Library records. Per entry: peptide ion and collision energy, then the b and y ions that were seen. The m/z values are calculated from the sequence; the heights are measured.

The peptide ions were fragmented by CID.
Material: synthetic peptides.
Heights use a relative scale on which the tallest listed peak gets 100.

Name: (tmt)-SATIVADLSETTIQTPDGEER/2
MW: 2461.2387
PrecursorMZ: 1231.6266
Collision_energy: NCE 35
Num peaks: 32
388.239 8 b2
489.287 15 b3
490.226 54 y4
573.275 2 y10++
602.371 24 b4
605.253 7 y5
701.440 28 b5
702.305 29 y6
772.477 14 b6
803.353 22 y7
887.504 100 b7
931.412 23 y8
1000.588 19 b8
1044.496 16 y9
1073.529 2 y20++
1087.620 20 b9
1145.543 22 y10
1216.662 19 b10
1246.591 22 y11
1317.710 18 b11
1375.634 12 y12
1418.758 6 b12
1462.666 30 y13
1531.842 15 b13
1575.750 67 y14
1659.900 23 b14
1690.777 21 y15
1760.948 26 b15
1761.814 30 y16
1860.882 17 y17
1973.028 30 b17
1973.966 15 y18

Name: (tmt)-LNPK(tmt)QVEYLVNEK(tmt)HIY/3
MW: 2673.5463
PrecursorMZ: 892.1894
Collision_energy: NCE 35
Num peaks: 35
343.254 15 b1
432.224 4 y3
456.308 12 b4++
457.297 15 b2
520.337 19 b5++
554.350 12 b3
566.322 4 y7++
569.871 15 b6++
622.864 12 y8++
634.392 73 b7++
704.395 8 y9++
715.924 42 b8++
768.917 12 y10++
772.466 100 b9++
789.482 31 y4
818.451 12 y11++
822.000 50 b10++
879.022 35 b11++
911.608 4 b4
918.525 12 y5
943.543 46 b12++
1032.568 38 y6
1039.666 8 b5
1061.109 4 y13++
1109.635 38 y14++
1122.172 31 b13++
1131.636 27 y7
1138.735 8 b6
1166.657 35 y15++
1244.720 15 y8
1267.777 8 b7
1407.783 12 y9
1536.826 8 y10
1543.925 4 b9
1642.993 4 b10

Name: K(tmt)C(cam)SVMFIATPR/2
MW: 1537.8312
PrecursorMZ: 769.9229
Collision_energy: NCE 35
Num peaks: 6
272.172 25 y2
373.219 8 y3
583.817 58 b8++
1166.626 50 b8
1267.674 100 b9
1364.727 25 b10

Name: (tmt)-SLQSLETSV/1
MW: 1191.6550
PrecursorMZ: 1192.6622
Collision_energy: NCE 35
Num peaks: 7
430.286 7 b2
558.345 24 b3
645.377 26 b4
758.461 37 b5
887.504 100 b6
988.551 67 b7
1075.583 40 b8

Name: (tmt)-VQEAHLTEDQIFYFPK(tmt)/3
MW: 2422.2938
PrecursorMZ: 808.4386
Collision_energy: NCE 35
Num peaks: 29
376.276 10 y1
397.722 5 b5++
454.264 4 b6++
473.328 68 y2
504.787 5 b7++
569.309 7 b8++
586.340 6 b3
620.397 47 y3
626.822 25 b9++
643.853 3 y8++
657.377 4 b4
690.852 100 b10++
747.393 69 b11++
783.460 35 y4
794.436 6 b5
820.928 63 b12++
902.459 92 b13++
907.520 6 b6
919.488 2 y13++
930.529 53 y5
975.994 72 b14++
1008.568 2 b7
1024.520 2 b15++
1043.613 9 y6
1048.039 1 y15++
1137.610 1 b8
1171.671 3 y7
1252.637 3 b9
1286.698 2 y8

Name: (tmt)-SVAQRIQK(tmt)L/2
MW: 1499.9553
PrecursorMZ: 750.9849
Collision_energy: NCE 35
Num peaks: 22
317.202 4 b1
386.237 2 b5++
416.271 5 b2
442.779 2 b6++
443.805 3 y5++
487.308 6 b3
489.360 9 y2
506.809 3 b7++
507.835 5 y6++
543.353 4 y7++
592.887 4 y8++
615.366 6 b4
617.418 11 y3
685.438 100 b8++
730.502 17 y4
771.467 7 b5
884.552 3 b6
886.604 6 y5
1012.610 7 b7
1014.662 10 y6
1085.699 8 y7
1184.768 4 y8

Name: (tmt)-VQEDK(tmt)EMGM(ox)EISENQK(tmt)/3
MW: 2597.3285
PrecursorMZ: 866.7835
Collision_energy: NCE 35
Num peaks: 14
376.276 14 y1
594.337 14 b6++
618.377 14 y3
659.857 14 b7++
688.368 7 b8++
701.367 36 b4
747.420 7 y4
826.407 21 b10++
834.452 100 y5
882.949 14 b11++
947.536 14 y6
949.492 21 y12++
990.987 7 b13++
1135.556 7 y15++

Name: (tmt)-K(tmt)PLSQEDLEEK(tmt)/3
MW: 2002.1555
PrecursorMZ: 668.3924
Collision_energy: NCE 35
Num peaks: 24
294.218 8 b1++
376.276 12 y1
399.286 5 b3++
442.802 6 b4++
505.318 21 y2
506.831 11 b5++
571.353 22 b6++
587.428 16 b1
628.866 100 b7++
634.361 19 y3
684.481 1 b2
685.408 16 b8++
708.875 6 y10++
747.445 30 y4
749.930 34 b9++
797.565 2 b3
814.451 7 b10++
862.472 10 y5
991.515 6 y6
1012.656 1 b5
1119.573 1 y7
1206.605 3 y8
1256.725 1 b7
1416.742 5 y10

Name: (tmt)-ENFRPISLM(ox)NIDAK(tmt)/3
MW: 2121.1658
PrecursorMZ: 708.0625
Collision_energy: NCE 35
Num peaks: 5
447.313 100 y2
562.340 43 y3
675.424 14 y4
724.382 14 b10++
838.437 100 b12++

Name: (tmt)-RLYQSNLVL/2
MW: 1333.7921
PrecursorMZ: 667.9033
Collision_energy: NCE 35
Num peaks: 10
231.170 1 y2
344.254 1 y3
386.271 1 b1
496.280 15 b6++
545.329 1 y5
552.822 47 b7++
602.356 100 b8++
790.477 2 b4
991.552 4 b6
1104.636 7 b7

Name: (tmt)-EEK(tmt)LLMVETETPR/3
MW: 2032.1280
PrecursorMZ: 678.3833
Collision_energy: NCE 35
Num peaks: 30
272.172 4 y2
359.213 8 b1
373.219 25 y3
423.260 20 b3++
479.802 53 b4++
481.734 2 y8++
488.255 15 b2
502.262 6 y4
536.344 91 b5++
538.276 1 y9++
594.818 11 y10++
601.865 96 b6++
603.310 44 y5
651.399 73 b7++
715.920 100 b8++
732.352 19 y6
766.444 30 b9++
773.447 29 y11++
831.421 99 y7
837.969 23 y12++
845.513 6 b3
881.489 27 b11++
930.015 26 b12++
958.597 3 b4
962.461 33 y8
1071.681 5 b5
1075.545 11 y9
1188.629 4 y10
1202.722 3 b6
1301.790 2 b7